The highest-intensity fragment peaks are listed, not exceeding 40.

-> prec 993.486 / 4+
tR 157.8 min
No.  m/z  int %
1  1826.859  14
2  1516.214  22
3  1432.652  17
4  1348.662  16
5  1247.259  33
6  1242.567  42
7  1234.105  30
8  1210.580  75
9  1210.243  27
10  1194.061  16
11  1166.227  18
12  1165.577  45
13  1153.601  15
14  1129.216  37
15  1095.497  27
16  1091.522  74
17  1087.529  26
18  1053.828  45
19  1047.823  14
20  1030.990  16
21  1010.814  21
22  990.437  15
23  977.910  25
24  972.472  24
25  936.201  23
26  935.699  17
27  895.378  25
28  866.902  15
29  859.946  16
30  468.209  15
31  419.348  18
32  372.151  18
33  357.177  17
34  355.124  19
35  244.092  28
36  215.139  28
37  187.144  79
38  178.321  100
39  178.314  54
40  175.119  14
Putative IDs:
1) TLQDQLLEDGYDLHGVLNTLTAQANEKDAEEELER (prob. 90%)
Modified residues: none
Chemical formula: C168H268N46O65
Calculated mass: 3969.9080 Da
Matched intensity: 55%
Bonds covered: 15 of 34
Precursor neutral mass: 3969.915 Da
Peak identities:
ion	m/z
y_1	175.119
a_2	187.144
b_2	215.139
internal QD	244.092
internal LQD	357.177
internal QDQ	372.151
y_15++	866.902
y_26+++	972.472
y_8	990.437
y_27+++	1010.814
y_18++	1030.990
y_28+++	1053.828
y_19++	1087.529
y_29+++	1091.522
y_30+++	1129.216
y_21++	1165.577
y_32+++	1210.243
y_32+++ iso1	1210.580
y_22++	1234.105
y_12	1432.652

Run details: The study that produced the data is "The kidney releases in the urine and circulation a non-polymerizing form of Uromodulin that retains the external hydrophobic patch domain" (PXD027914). Sample conditions: organism: Homo sapiens; method: Orbitrap Fusion Lumos, trypsin digest, EThcD. Proteins were proteolysed with trypsin. Precursor fragmentation: HCD.